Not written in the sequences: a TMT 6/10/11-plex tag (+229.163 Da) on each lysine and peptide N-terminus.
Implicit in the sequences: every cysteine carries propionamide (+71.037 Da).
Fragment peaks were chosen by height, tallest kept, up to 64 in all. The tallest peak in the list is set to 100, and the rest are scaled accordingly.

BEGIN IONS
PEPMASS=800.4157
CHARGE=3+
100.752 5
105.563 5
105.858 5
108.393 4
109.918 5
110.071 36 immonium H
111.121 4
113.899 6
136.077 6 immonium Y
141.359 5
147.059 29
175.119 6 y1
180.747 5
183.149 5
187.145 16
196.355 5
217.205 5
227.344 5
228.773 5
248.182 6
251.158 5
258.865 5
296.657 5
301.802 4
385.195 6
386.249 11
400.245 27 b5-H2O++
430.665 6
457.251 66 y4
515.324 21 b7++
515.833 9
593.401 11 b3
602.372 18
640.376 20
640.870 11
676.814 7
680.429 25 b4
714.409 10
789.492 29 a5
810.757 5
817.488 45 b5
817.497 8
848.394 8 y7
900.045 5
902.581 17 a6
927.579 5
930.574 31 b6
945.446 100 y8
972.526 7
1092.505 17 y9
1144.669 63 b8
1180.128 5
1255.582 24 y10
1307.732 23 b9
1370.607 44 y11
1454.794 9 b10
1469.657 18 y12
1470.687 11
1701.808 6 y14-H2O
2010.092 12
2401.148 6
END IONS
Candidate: ILHSHLVDYFPEFDGPQR
Est. probability: 0.99
Could also be: none
PTMs: only the fixed ones
Chemical formula: C109[13C]4H164N27[15N]O30
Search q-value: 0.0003
Protein match: Guanine nucleotide-binding protein subunit alpha-11 (Gna11, P21278)
Position in protein: 283-300
Protein's organism: Mus musculus
Measured neutral mass: 2398.225 Da

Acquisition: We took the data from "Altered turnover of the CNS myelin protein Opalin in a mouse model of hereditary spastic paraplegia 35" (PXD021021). The sample is from Mus musculus. Sample details: material: brain myelin; mixed conditions: wild type and FA2H knockout at 6, 13 and 17 months. The sample was digested using trypsin. Spectra were acquired on LTQ Orbitrap Velos. Fragments with a clear isotope pattern were recalculated as singly charged ions.